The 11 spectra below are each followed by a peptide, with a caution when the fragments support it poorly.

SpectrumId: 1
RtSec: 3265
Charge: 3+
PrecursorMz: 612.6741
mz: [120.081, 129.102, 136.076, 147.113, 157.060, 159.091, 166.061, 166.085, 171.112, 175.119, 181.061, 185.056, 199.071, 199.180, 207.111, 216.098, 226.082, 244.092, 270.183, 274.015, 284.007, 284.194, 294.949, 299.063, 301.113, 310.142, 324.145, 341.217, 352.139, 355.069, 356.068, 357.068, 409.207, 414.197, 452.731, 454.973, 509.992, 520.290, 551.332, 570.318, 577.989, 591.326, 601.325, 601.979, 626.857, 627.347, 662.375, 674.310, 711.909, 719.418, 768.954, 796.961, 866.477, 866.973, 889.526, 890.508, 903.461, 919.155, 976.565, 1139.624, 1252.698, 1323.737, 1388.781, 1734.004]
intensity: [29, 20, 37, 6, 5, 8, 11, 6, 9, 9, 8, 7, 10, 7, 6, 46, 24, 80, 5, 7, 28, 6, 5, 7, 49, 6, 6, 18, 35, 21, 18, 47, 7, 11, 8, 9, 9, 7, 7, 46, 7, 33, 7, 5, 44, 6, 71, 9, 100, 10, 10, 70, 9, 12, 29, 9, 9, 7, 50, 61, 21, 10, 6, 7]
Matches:
1) NEGIVALYSGLKATMIR 99%
Precursor mass error: +1.6 ppm
Share of listed intensity explained: 65%
Fragment assignments:
136.076 imm. Y
171.112 internal GI
175.119 y(1)
216.098 a(2)
226.082 b(2)-H2O
244.092 b(2)
270.183 internal GIV
284.194 internal IVA
301.113 b(3)
341.217 internal GIVA
414.197 b(4)
520.290 y(4)
570.318 y(10) 2+
591.326 y(5)
626.857 y(11) 2+
662.375 y(12) 2+
711.909 y(13) 2+
719.418 y(6)
796.961 y(15) 2+
889.526 y(8)
976.565 y(9)
1139.624 y(10)
1252.698 y(11)
1323.737 y(12)

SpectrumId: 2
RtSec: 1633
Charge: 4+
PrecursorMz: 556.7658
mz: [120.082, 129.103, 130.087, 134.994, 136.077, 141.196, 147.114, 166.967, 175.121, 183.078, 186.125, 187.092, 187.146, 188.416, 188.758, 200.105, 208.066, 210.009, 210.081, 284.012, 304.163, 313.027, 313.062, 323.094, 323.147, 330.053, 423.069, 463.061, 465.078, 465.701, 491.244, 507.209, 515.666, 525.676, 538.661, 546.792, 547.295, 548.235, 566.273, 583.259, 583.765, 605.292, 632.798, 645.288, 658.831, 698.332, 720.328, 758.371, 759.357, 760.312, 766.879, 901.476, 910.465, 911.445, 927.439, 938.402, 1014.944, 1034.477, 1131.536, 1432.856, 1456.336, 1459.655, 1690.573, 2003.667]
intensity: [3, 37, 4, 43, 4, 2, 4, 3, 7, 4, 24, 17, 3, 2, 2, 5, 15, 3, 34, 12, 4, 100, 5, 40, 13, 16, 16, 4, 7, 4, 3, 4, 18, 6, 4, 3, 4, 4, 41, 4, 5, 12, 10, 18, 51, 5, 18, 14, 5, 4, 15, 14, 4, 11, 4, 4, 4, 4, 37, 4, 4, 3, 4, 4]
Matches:
1) [Carbamyl]-C[Carbamidomethyl]FRKC[Carbamidomethyl]IGKPGGSLDNSEQK 90%
Precursor mass error: -8.3 ppm
Share of listed intensity explained: 28%
Fragment assignments:
120.082 imm. F
129.103 y(1)-H2O
130.087 y(1)-NH3
147.114 y(1)
491.244 y(4)
507.209 b(3)
566.273 y(11) 2+
605.292 y(5)
658.831 y(13) 2+
720.328 y(6)
1034.477 y(10)
1131.536 y(11)

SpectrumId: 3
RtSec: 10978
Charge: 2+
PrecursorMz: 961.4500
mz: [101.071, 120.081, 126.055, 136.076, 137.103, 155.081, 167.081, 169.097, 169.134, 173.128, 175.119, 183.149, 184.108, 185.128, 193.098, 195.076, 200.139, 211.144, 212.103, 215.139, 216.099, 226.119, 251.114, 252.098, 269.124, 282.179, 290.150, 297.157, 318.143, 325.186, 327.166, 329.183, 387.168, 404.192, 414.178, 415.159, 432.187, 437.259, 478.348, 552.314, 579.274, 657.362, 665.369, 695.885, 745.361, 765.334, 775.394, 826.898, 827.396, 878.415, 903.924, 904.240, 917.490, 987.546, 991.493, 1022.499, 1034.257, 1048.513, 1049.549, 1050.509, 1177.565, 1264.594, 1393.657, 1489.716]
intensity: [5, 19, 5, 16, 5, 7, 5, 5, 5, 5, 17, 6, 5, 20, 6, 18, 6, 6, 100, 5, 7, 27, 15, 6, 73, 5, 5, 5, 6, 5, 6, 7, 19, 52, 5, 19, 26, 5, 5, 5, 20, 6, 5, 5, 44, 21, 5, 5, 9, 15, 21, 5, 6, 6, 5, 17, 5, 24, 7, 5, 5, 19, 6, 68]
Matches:
1) NPGYPQSEGLLGEC[Carbamidomethyl]MIR as its M+1 isotope 90%
Share of listed intensity explained: 73%
Fragment assignments:
101.071 imm. Q
136.076 imm. Y
155.081 internal PG
175.119 y(1)
184.108 a(2)
195.076 b(2)-NH3
212.103 b(2)
216.099 internal QS
226.119 internal PQ
251.114 b(3)-H2O
252.098 b(3)-NH3
269.124 b(3)
318.143 internal PGY
404.192 a(4)
414.178 b(4)-H2O
415.159 b(4)-NH3
432.187 b(4)
579.274 y(4)
745.361 y(13) 2+
765.334 y(6)
826.898 y(14) 2+
827.396 y(14) 2+ isotope
878.415 y(7)
903.924 y(16) 2+
991.493 y(8)
1048.513 y(9)
1177.565 y(10)
1264.594 y(11)
1489.716 y(13)

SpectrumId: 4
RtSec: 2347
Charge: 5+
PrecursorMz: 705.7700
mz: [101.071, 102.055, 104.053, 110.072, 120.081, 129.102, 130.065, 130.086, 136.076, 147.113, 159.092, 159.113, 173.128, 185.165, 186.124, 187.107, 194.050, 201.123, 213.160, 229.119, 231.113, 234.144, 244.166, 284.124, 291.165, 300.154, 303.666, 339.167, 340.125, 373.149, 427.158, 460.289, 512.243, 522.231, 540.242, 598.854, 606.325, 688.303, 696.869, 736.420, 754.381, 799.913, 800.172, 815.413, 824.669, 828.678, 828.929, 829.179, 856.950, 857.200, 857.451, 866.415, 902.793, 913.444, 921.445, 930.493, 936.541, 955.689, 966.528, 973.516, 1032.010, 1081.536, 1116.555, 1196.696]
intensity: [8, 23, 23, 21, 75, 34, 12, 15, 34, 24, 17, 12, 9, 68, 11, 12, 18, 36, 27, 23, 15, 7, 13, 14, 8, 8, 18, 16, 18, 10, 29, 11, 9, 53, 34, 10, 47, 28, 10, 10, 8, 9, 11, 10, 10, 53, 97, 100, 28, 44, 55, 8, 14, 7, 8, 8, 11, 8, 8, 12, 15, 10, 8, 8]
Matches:
1) VLDAVRGSPAIN[Deamidated]VAVHVFRKAADDTWEPFASGK 80%
2) VLDAVRGSPAINVAVHVFRKAADDTWEPFASGK as its M+1 isotope 10%
Fragment assignments, taking the likeliest candidate:
102.055 imm. E
110.072 imm. H
120.081 imm. F
129.102 y(1)-H2O
130.086 y(1)-NH3
147.113 y(1)
159.092 imm. W
185.165 a(2)
186.124 y(2)-H2O
187.107 y(2)-NH3
213.160 b(2)
291.165 y(3)
300.154 internal LDA
303.666 y(6) 2+
606.325 y(6)
913.444 y(16) 2+
921.445 y(8)
966.528 b(10)
1116.555 y(20) 2+

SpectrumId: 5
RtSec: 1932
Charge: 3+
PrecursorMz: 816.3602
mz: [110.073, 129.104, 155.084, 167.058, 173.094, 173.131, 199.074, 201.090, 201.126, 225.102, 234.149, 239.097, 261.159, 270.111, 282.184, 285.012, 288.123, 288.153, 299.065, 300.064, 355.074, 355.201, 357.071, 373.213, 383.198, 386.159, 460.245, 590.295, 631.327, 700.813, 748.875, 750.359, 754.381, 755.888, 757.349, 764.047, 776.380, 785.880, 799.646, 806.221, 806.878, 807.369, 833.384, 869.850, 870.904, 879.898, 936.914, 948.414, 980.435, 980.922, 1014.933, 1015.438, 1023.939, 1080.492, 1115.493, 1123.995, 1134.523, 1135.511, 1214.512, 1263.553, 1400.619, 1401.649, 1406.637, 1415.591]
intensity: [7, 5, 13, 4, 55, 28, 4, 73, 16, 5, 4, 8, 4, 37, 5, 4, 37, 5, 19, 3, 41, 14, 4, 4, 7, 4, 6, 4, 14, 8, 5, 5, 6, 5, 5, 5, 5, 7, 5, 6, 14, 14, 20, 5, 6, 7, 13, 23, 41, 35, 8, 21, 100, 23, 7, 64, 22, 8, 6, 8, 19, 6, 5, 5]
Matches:
1) AESISSDEEVHESVDSDNQQNK 99%
Precursor mass error: +9.0 ppm
Share of listed intensity explained: 68%
Fragment assignments:
110.073 imm. H
129.104 y(1)-H2O
173.094 a(2)
173.131 internal SI-CO
201.090 b(2)
201.126 internal SI
261.159 y(2)
270.111 b(3)-H2O
288.123 b(3)
383.198 b(4)-H2O
631.327 y(5)
700.813 y(12) 2+
750.359 y(13) 2+
833.384 y(7)
936.914 y(16) 2+
948.414 y(8)
980.435 y(17) 2+
1014.933 y(18)-H2O 2+
1015.438 y(18)-NH3 2+
1023.939 y(18) 2+
1080.492 y(19) 2+
1115.493 y(20)-NH3 2+
1123.995 y(20) 2+
1134.523 y(10)
1263.553 y(11)
1400.619 y(12)

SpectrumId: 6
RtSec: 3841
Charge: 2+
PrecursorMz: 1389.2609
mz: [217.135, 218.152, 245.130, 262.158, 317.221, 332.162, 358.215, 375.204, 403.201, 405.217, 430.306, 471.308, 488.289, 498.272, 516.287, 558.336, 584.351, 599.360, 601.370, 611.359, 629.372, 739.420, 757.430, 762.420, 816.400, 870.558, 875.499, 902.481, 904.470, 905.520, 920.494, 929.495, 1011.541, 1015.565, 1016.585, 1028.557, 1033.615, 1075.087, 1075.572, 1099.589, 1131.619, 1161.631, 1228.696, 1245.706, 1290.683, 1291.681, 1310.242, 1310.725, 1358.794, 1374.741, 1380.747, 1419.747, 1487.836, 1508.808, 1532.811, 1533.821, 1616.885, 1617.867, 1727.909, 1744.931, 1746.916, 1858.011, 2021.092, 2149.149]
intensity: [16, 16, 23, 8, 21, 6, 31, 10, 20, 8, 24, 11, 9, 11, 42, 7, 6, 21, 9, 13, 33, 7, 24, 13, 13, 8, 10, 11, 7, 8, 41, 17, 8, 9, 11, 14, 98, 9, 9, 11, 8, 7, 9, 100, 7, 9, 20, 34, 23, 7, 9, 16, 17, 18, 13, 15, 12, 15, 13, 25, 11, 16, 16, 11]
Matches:
1) ASPFLLQYIQEEIPDYRNAVIVAK 70%
2) ASPFLLQYIQEEIPN[Deamidated]YRNAVIVAK 20%
Fragment assignments, taking the likeliest candidate:
217.135 internal PF-CO
218.152 y(2)
245.130 internal PF
317.221 y(3)
332.162 internal SPF
358.215 internal PFL
375.204 a(4)
403.201 b(4)
405.217 internal LQY
430.306 y(4)
488.289 a(5)
498.272 b(5)-H2O
516.287 b(5)
599.360 internal PFLLQ
611.359 b(6)-H2O
629.372 b(6)
739.420 b(7)-H2O
757.430 b(7)
762.420 internal PFLLQY
870.558 y(8)
902.481 b(8)-H2O
920.494 b(8)
1015.565 b(9)-H2O
1016.585 y(9)-NH3
1033.615 y(9)
1075.087 y(18) 2+
1131.619 y(19) 2+
1161.631 b(10)
1245.706 y(11)
1290.683 b(11)
1291.681 b(11) isotope
1358.794 y(12)
1380.747 precursor-NH3 2+
1487.836 y(13)
1532.811 b(13)
1533.821 b(13) isotope
1616.885 y(14)
1727.909 y(15)-NH3
1744.931 y(15)
1858.011 y(16)
2021.092 y(17)
2149.149 y(18)

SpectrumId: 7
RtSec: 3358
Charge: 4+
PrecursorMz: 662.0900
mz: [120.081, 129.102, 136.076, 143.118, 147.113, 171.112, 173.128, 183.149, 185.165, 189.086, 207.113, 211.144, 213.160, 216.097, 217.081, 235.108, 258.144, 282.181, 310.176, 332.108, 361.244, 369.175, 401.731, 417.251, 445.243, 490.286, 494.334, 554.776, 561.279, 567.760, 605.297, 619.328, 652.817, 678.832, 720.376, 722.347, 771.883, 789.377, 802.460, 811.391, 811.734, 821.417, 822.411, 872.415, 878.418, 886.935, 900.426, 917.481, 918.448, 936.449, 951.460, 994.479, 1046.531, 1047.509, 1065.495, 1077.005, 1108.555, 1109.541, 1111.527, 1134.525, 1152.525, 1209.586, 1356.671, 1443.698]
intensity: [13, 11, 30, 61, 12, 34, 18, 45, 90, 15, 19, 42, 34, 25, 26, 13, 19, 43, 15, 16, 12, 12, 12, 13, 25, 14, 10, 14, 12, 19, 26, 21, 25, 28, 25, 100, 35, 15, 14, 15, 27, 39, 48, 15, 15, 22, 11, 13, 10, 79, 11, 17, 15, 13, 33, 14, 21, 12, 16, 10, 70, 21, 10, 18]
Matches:
1) VLPLAYSQETVSFYEDLKNHYK as its M+1 isotope 90%
Share of listed intensity explained: 54%
Fragment assignments:
120.081 imm. F
129.102 y(1)-H2O
136.076 imm. Y
147.113 y(1)
183.149 internal LP-CO
185.165 a(2)
207.113 internal AY-CO
211.144 internal LP
213.160 b(2)
216.097 internal SQ
235.108 internal AY
282.181 internal PLA
310.176 y(2)
401.731 y(6) 2+
445.243 internal PLAY
494.334 b(5)
561.279 y(4)
605.297 y(9) 2+
678.832 y(10) 2+
722.347 y(11) 2+
771.883 y(12) 2+
802.460 y(6)
811.391 y(20) 3+
822.411 y(13) 2+
878.418 y(14)-NH3 2+
886.935 y(14) 2+
917.481 y(7)
994.479 y(16) 2+
1046.531 y(8)
1111.527 y(18) 2+
1209.586 y(9)
1356.671 y(10)
1443.698 y(11)

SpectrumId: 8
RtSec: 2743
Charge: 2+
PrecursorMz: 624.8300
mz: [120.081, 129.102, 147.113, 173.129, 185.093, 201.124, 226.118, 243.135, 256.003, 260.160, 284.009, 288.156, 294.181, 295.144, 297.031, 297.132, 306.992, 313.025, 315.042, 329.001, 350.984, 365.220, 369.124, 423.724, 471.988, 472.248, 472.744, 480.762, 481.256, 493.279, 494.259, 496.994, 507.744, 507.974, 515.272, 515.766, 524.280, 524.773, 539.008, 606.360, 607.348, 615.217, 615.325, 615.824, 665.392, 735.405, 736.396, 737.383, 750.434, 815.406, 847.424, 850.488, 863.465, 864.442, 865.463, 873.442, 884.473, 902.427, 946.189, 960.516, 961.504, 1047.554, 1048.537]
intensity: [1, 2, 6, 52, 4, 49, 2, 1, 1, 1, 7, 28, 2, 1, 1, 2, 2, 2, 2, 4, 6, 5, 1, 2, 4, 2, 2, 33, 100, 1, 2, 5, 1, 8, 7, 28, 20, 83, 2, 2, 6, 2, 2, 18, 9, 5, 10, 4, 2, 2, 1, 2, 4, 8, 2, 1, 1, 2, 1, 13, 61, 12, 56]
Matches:
1) SLSPQELQ[Deamidated]AFK 90%
2) SLSPQ[Deamidated]ELQAFK 10%
Precursor mass error: +4.5 ppm
Share of listed intensity explained: 75%
Fragment assignments, taking the likeliest candidate:
120.081 imm. F
129.102 y(1)-H2O
147.113 y(1)
173.129 a(2)
185.093 internal SP
201.124 b(2)
226.118 internal PQ
243.135 internal EL
260.160 a(3)
288.156 b(3)
294.181 y(2)
365.220 y(3)
423.724 y(7)-H2O 2+
472.248 y(8)-H2O 2+
472.744 y(8)-NH3 2+
481.256 y(8) 2+
494.259 y(4)
515.766 y(9)-H2O 2+
524.773 y(9) 2+
607.348 y(5)
615.824 precursor-H2O 2+
736.396 y(6)
737.383 b(7)-H2O
847.424 y(7)-NH3
864.442 y(7)
961.504 y(8)
1048.537 y(9)

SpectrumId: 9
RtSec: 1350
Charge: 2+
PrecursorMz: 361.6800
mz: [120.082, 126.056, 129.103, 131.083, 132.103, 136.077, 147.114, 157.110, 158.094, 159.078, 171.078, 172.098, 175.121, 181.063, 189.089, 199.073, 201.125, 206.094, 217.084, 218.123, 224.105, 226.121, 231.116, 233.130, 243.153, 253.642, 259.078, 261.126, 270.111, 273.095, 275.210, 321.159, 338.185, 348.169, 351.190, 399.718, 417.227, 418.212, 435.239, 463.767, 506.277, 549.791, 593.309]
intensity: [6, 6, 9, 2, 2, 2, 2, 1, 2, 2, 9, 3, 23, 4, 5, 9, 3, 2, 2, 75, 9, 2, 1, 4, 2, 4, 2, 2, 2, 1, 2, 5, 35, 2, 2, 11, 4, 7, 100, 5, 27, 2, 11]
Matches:
1) ESAPYR 99%
Precursor mass error: +8.2 ppm
Share of listed intensity explained: 61%
Fragment assignments:
131.083 internal SA-CO
136.077 imm. Y
157.110 y(1)-H2O
158.094 y(1)-NH3
159.078 internal SA
175.121 y(1)
189.089 a(2)
199.073 b(2)-H2O
217.084 b(2)
233.130 internal PY-CO
253.642 y(4) 2+
261.126 internal PY
270.111 b(3)-H2O
321.159 y(2)-NH3
338.185 y(2)
417.227 y(3)-H2O
418.212 y(3)-NH3
435.239 y(3)
506.277 y(4)
593.309 y(5)

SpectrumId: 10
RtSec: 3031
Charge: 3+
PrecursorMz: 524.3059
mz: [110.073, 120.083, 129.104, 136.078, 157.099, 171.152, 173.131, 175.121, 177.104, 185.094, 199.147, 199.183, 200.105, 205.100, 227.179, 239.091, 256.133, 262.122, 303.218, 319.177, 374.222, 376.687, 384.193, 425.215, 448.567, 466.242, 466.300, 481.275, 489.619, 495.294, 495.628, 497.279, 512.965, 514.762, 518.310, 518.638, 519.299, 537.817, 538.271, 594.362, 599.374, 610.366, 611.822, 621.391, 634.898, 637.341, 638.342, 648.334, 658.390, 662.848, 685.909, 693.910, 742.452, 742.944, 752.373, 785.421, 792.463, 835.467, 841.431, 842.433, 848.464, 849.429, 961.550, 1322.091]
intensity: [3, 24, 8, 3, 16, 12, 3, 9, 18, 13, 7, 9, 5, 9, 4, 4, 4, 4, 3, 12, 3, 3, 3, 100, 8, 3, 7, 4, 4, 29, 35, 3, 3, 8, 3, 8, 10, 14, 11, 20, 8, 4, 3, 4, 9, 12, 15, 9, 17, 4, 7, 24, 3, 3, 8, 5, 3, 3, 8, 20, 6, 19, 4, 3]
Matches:
1) SPAQILIRFQIQ[Deamidated]R 55%
2) SPAQILIRFQ[Deamidated]IQR 45%
Fragment assignments, taking the likeliest candidate:
120.083 imm. F
157.099 a(2)
175.121 y(1)
185.094 b(2)
256.133 b(3)
384.193 b(4)
481.275 y(7) 2+
495.294 y(12) 3+
495.628 y(12) 3+ isotope
497.279 b(5)
518.310 precursor-H2O 3+
518.638 precursor-NH3 3+
537.817 y(8) 2+
594.362 y(9) 2+
610.366 b(6)
658.390 y(10) 2+
693.910 y(11) 2+
742.452 y(12) 2+
848.464 y(6)
961.550 y(7)

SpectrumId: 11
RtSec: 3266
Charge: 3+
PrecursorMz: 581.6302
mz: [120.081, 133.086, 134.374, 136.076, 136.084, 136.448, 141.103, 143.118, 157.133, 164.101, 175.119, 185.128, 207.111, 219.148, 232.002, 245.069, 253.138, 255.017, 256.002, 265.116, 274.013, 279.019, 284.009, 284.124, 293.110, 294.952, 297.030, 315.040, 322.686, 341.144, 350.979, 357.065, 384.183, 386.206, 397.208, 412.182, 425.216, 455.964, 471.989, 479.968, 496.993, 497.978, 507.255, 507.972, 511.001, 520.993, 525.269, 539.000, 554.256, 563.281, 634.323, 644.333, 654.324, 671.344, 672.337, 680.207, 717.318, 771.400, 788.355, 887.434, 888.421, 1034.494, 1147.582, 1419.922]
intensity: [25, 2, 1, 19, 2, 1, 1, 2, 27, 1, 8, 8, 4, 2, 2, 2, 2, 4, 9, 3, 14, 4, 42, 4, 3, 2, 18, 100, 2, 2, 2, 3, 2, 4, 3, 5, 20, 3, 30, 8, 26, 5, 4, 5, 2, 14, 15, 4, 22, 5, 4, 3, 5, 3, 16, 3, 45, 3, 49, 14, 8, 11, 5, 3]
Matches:
1) AIPAN[Deamidated]GALFVAYEYSR 99%
Precursor mass error: +0.7 ppm
Share of listed intensity explained: 43%
Fragment assignments:
120.081 imm. F
136.076 imm. Y
157.133 a(2)
175.119 y(1)
185.128 b(2)
284.124 internal PAN[Deamidated]
341.144 internal PAN[Deamidated]G
397.208 internal IPAN[Deamidated]
412.182 internal PAN[Deamidated]GA
425.216 y(3)
507.255 b(6)-H2O
525.269 b(6)
554.256 y(4)
717.318 y(5)
788.355 y(6)
887.434 y(7)
1034.494 y(8)
1147.582 y(9)

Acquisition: The biological source of the sample is Homo sapiens. Protein digestion was performed with trypsin. Fragmentation mode: HCD.